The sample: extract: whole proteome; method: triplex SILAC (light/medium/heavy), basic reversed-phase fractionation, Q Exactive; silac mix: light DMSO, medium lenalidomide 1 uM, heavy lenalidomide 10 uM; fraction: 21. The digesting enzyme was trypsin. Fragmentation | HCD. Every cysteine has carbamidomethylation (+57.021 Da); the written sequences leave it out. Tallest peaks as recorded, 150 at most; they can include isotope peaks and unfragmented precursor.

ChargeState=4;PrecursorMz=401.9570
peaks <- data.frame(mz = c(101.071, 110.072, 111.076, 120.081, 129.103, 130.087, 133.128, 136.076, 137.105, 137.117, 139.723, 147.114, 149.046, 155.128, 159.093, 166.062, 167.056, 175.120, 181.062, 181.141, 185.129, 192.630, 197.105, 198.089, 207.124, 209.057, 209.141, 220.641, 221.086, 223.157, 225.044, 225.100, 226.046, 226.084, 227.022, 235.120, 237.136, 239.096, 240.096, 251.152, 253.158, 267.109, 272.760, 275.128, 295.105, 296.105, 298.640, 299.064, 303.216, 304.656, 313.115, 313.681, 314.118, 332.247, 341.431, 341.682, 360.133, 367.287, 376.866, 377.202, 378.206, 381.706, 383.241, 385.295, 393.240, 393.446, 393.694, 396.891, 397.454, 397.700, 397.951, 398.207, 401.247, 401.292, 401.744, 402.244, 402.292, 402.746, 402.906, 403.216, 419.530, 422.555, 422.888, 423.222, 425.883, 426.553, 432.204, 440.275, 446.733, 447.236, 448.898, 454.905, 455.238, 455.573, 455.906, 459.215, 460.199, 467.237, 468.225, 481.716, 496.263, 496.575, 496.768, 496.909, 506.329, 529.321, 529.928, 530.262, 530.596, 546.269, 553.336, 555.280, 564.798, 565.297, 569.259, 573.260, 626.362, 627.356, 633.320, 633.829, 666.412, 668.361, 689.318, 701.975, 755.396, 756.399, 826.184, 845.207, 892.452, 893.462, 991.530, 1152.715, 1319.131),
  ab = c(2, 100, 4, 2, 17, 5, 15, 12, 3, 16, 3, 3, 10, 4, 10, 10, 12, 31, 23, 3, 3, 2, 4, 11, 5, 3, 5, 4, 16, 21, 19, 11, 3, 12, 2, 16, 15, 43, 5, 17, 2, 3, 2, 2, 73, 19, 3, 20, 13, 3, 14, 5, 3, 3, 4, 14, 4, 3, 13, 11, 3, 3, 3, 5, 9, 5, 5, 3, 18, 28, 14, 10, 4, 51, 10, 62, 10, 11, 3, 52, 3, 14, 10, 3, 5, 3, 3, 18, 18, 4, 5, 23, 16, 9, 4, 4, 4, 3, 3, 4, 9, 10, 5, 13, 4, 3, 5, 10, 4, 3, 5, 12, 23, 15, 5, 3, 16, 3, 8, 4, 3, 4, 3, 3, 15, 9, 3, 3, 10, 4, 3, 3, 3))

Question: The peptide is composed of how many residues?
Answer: Peptide length = 12 residues.

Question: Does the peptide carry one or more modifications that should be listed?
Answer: No, none to report.

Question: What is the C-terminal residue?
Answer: Arginine (R).

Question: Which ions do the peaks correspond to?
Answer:
  101.071 a1
  110.072 immonium H
  111.076 immonium H isotope
  159.093 immonium W
  175.120 y1
  220.641 y3++
  225.100 b2-H2O
  226.084 b2-NH3
  298.640 b5-H2O++
  303.216 y2
  313.681 y4++
  341.431 y10++++
  376.866 y8+++
  377.202 y8+++ isotope
  397.454 precursor-H2O++++
  397.700 precursor-NH3++++
  397.951 precursor-NH3++++ isotope
  422.555 y9+++
  422.888 y9+++ isotope
  423.222 y9+++ 2nd isotope
  440.275 y3
  446.733 y6++
  447.236 y6++ isotope
  454.905 y10+++
  455.238 y10+++ isotope
  455.573 y10+++ 2nd isotope
  455.906 y10+++ 3rd isotope
  459.215 b4-H2O
  460.199 b4-NH3
  481.716 b8-NH3++
  496.263 y7++
  496.768 y7++ isotope
  564.798 y8++
  565.297 y8++ isotope
  626.362 y4
  633.320 y9++
  755.396 y5
  756.399 y5 isotope
  892.452 y6
  893.462 y6 isotope
  991.530 y7

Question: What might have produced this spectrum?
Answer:
1. QNPHHVHEWHKR, near certain, 99%